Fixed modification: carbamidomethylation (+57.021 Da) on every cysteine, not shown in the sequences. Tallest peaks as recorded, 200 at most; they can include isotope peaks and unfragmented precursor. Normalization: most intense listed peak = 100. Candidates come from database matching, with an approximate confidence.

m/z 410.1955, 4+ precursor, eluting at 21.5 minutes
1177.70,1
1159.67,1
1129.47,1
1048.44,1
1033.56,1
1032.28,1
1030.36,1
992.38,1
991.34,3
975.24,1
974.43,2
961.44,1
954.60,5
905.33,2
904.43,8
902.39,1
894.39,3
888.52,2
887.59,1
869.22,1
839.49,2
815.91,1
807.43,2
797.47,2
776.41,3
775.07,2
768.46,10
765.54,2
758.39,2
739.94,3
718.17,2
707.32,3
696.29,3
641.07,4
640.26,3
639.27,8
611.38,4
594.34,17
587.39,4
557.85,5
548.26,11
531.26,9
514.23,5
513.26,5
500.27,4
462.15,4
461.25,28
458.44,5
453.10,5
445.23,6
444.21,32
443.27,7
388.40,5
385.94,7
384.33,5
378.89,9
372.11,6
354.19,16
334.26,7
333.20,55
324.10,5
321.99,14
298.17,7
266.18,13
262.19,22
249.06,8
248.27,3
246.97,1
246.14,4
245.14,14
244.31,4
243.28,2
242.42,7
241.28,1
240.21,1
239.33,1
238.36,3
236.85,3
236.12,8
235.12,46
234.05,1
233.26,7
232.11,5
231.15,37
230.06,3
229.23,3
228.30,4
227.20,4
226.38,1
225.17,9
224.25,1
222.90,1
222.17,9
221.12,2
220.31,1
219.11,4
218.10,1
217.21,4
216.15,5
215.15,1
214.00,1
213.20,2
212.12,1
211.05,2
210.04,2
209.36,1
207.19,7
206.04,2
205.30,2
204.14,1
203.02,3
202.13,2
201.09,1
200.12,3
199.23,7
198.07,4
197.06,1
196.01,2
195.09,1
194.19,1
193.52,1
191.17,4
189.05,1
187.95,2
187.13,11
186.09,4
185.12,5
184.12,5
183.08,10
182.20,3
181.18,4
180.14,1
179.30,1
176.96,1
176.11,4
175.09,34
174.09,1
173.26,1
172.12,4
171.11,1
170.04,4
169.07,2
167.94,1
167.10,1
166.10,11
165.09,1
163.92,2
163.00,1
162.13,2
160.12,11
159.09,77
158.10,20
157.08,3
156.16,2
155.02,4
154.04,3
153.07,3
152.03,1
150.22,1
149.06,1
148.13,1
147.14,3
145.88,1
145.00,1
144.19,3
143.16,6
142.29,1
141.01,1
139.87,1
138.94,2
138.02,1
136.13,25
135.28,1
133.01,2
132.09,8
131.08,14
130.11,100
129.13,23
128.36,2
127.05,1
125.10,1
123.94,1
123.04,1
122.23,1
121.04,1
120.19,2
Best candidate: KHPHSMGEWSQASR, very strong, 99%
Mods: none; Mass error: +0.0 ppm; Bond coverage: 9 of 13; Taxon: Mycolicibacterium smegmatis; Precursor neutral mass: 1636.753 Da; Residues whose order the peaks leave open: K1-H2, P3-H4, M6-E8
Marked peaks: W immonium 159.09, y3 333.20, y4^2 231.15, y1 175.09, y4 461.25, y2 262.19, y1-17 158.10, y2-17 245.14, b2 266.18, y5 548.26, y5-17 531.26, b8 904.43, y4-18 443.27, b4 500.27, y4 M+1 462.15, b5 587.39, y1-18 157.08, b8 M+1 905.33

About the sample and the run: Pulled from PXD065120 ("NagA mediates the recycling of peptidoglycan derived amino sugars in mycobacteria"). organism=Mycolicibacterium smegmatis. Sample details: material: whole cells; medium: Middlebrook 7H9; time: mid-exponential phase (OD600 0.8); genotype: wild type. Peptides were produced with trypsin as the protease. Mass spectrometer used: Orbitrap Fusion. Expect fragment mass errors of up to 0.5 m/z.